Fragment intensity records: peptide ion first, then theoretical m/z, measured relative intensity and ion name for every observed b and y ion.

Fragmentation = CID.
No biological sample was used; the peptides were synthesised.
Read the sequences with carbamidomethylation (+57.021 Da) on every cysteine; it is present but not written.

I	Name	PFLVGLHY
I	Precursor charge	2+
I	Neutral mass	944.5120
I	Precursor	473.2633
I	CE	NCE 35
ProductMz | int | Annotation
:--- | :--- | :---
182.081 | 11 | y1
245.128 | 62 | b2
319.140 | 15 | y2
358.213 | 37 | b3
382.726 | 61 | b7++
432.224 | 4 | y3
457.281 | 22 | b4
489.246 | 38 | y4
514.302 | 4 | b5
588.314 | 48 | y5
627.386 | 12 | b6
701.398 | 100 | y6
764.445 | 13 | b7
848.466 | 16 | y7

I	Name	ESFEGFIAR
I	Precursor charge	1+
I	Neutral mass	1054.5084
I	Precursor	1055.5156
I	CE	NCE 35
ProductMz | int | Annotation
:--- | :--- | :---
364.150 | 1 | b3
493.193 | 2 | b4
550.214 | 11 | b5
563.330 | 100 | y5
692.373 | 3 | y6
697.283 | 6 | b6
810.367 | 3 | b7
839.441 | 8 | y7
881.404 | 3 | b8
926.473 | 87 | y8

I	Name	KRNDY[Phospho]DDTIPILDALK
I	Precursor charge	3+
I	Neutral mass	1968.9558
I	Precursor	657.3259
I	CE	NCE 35
ProductMz | int | Annotation
:--- | :--- | :---
260.197 | 3 | y2
331.234 | 2 | y3
385.245 | 25 | y7++
399.246 | 3 | b3
436.669 | 4 | b6++
441.787 | 3 | y8++
446.261 | 2 | y4
492.310 | 5 | y9++
494.182 | 10 | b7++
514.273 | 3 | b4
544.706 | 36 | b8++
549.824 | 4 | y10++
559.345 | 10 | y5
601.248 | 100 | b9++
607.337 | 8 | y11++
649.774 | 3 | b10++
672.429 | 4 | y6
706.316 | 2 | b11++
757.303 | 4 | b5
762.858 | 2 | b12++
769.482 | 86 | y7
786.366 | 3 | y13++
820.372 | 3 | b13++
843.387 | 3 | y14++
855.890 | 5 | b14++
872.330 | 10 | b6
882.566 | 5 | y8
912.432 | 7 | b15++
921.438 | 6 | y15++
983.614 | 3 | y9
987.357 | 2 | b7
1088.404 | 3 | b8
1098.641 | 1 | y10
1201.489 | 11 | b9

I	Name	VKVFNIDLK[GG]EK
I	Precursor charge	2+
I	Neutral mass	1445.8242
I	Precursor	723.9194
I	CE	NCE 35
ProductMz | int | Annotation
:--- | :--- | :---
228.171 | 16 | b2
276.155 | 5 | y2
327.239 | 23 | b3
373.706 | 1 | y5++
408.734 | 1 | b7++
430.248 | 2 | y6++
474.307 | 14 | b4
487.269 | 1 | y7++
518.293 | 22 | y3
560.803 | 2 | y8++
586.345 | 4 | b9++
588.350 | 8 | b5
610.338 | 11 | y9++
631.377 | 56 | y4
650.867 | 11 | b10++
674.385 | 53 | y10++
701.434 | 25 | b6
746.404 | 63 | y5
816.461 | 37 | b7
859.488 | 33 | y6
929.545 | 11 | b8
973.531 | 54 | y7
1120.600 | 91 | y8
1171.683 | 15 | b9
1219.668 | 100 | y9
1300.726 | 15 | b10

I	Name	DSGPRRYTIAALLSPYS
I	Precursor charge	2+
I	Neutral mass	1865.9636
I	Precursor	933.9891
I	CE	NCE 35
ProductMz | int | Annotation
:--- | :--- | :---
269.113 | 2 | y2
366.166 | 34 | y3
453.198 | 19 | y4
513.242 | 8 | b5
523.773 | 10 | b9++
559.291 | 10 | b10++
566.282 | 3 | y5
594.810 | 27 | b11++
651.352 | 32 | b12++
669.343 | 8 | b6
677.872 | 5 | y12++
679.366 | 11 | y6
707.894 | 21 | b13++
750.403 | 5 | y7
751.410 | 31 | b14++
755.922 | 2 | y13++
799.936 | 10 | b15++
804.449 | 21 | y14++
821.440 | 3 | y8
832.406 | 5 | b7
832.960 | 82 | y15++
876.476 | 8 | y16++
881.468 | 100 | b16++
1046.538 | 5 | b9
1117.575 | 5 | b10
1188.612 | 5 | b11
1198.635 | 2 | y11
1301.696 | 5 | b12
1354.737 | 15 | y12
1414.780 | 5 | b13

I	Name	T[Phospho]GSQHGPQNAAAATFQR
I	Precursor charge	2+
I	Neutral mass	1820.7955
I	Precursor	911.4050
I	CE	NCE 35
ProductMz | int | Annotation
:--- | :--- | :---
303.178 | 2 | y2
450.246 | 5 | y3
475.246 | 4 | y9++
494.188 | 2 | b9++
551.294 | 22 | y4
587.802 | 2 | y11++
591.192 | 11 | b5
600.743 | 1 | b12++
622.331 | 18 | y5
636.262 | 2 | b13++
648.214 | 5 | b6
684.842 | 38 | y13++
693.368 | 19 | y6
748.871 | 13 | y14++
760.320 | 3 | b15++
764.405 | 18 | y7
792.387 | 16 | y15++
820.898 | 100 | y16++
835.442 | 11 | y8
873.325 | 2 | b8
949.485 | 12 | y9
987.368 | 2 | b9
1058.405 | 7 | b10
1077.544 | 2 | y10
1129.442 | 6 | b11
1174.596 | 25 | y11
1200.479 | 7 | b12
1231.618 | 58 | y12
1271.516 | 5 | b13
1368.677 | 3 | y13
1519.633 | 2 | b15
1647.691 | 1 | b16

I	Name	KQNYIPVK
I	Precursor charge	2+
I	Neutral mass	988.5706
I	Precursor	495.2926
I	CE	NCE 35
ProductMz | int | Annotation
:--- | :--- | :---
147.113 | 7 | y1
246.181 | 4 | y2
257.161 | 2 | b2
310.194 | 1 | y5++
324.179 | 2 | b5++
343.234 | 79 | y3
371.204 | 1 | b3
372.706 | 7 | b6++
422.240 | 15 | b7++
431.245 | 7 | y7++
456.318 | 8 | y4
534.267 | 4 | b4
619.381 | 10 | y5
647.351 | 63 | b5
733.424 | 47 | y6
744.404 | 5 | b6
843.472 | 59 | b7
861.483 | 100 | y7